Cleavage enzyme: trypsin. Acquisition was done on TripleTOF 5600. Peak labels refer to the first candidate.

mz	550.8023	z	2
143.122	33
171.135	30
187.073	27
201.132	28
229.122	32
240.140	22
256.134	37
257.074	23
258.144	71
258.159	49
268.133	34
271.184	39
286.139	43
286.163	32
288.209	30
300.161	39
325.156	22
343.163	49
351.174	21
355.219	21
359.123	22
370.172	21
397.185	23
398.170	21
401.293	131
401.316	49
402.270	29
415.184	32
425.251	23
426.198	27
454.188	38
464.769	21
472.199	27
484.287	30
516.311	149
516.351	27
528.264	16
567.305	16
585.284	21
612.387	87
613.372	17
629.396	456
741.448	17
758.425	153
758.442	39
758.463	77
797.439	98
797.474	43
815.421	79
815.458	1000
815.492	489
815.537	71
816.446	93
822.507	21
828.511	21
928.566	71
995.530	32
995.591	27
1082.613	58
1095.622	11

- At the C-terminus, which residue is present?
  Arginine, i.e. R.

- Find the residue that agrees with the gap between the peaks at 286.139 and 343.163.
  The step is 57.024; glycine (G) has residue mass 57.021 and matches it.

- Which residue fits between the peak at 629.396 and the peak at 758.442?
  The two peaks differ by 129.046; this matches glutamate (E), residue mass 129.043.

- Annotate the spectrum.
  y2+ +LR at 288.209; y3+ +I at 401.293; y4+ +D at 516.311; y5+ +L at 629.396; y6+ +E at 758.442; y7+ +G at 815.458; y8+ +L at 928.566; y8++ at 464.769; b3+ +DGL at 286.139; b4+ +G at 343.163; b5+ +E at 472.199; b6+ +L at 585.284; y2-NH3+ at 271.184; y5-NH3+ at 612.387; y7-H2O+ at 797.439; y9-H2O++ at 484.287; b3-H2O+ at 268.133; b4-H2O+ at 325.156; b5-H2O+ at 454.188; a3+ at 258.144; int GE at 187.073; int LD at 229.122; int GELD at 415.184

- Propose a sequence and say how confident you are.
  DGLGELDILR, 99%

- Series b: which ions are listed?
  b3, b4, b5 and b6.